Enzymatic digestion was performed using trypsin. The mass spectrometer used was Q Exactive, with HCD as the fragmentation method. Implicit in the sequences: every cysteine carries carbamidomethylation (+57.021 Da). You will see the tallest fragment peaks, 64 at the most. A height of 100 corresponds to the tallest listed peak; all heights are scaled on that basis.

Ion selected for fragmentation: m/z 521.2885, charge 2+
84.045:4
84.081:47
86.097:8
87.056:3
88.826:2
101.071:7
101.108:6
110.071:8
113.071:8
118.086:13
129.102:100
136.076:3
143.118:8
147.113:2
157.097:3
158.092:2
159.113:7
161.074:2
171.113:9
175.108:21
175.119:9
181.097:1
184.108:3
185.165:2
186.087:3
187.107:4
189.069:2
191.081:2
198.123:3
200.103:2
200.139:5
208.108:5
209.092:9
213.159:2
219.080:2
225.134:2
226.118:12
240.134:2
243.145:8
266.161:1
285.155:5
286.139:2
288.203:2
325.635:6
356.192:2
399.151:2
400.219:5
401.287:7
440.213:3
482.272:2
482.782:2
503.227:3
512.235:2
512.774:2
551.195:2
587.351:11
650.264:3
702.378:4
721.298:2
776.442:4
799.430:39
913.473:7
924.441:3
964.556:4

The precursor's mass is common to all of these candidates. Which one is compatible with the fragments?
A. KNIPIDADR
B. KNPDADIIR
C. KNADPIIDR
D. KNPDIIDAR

B
Ion matches (b and y): 5 for A, 9 for B, 5 for C and 7 for D.

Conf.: 99%
Ion assignments: {"175.119": "y1", "288.203": "y2", "401.287": "y3", "587.351": "y5", "702.378": "y6", "799.430": "y7", "400.219": "y7²⁺", "913.473": "y8", "243.145": "b2", "158.092": "y1-NH3", "225.134": "b2-H2O", "226.118": "b2-NH3", "101.108": "a1", "512.774": "p-NH3²⁺", "399.151": "internal PDAD", "512.235": "internal PDADI", "84.081": "immonium K-NH3", "86.097": "immonium L/I", "87.056": "immonium N"}